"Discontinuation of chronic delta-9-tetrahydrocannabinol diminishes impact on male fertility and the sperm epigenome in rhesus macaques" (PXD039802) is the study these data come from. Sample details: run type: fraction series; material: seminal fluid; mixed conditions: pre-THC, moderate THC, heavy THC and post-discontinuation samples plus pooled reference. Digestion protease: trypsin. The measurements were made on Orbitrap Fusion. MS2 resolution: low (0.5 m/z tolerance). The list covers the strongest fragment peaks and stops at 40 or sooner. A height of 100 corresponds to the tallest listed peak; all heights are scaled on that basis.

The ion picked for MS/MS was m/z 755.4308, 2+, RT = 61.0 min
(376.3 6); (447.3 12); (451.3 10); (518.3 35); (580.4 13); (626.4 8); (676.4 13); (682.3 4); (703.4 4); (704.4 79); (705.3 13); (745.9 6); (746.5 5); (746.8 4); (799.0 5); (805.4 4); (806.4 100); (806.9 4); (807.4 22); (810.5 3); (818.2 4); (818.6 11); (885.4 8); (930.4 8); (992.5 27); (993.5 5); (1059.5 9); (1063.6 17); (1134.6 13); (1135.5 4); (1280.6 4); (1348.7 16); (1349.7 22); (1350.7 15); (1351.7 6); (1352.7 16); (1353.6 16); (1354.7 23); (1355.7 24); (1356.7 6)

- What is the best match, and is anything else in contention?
  [TMTpro]-AAAWPEEK[TMTpro] (99%)

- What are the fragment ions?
  451.3 = y1; 580.4 = y2; 806.4 = y4; 992.5 = y5; 1063.6 = y6; 1134.6 = y7; 376.3 = b1; 447.3 = b2; 518.3 = b3; 704.4 = b4; 930.4 = b6; 1059.5 = b7; 676.4 = a4; 746.5 = precursor-H2O²⁺; 705.3 = b4 M+1; 993.5 = y5 M+1; 1135.5 = y7 M+1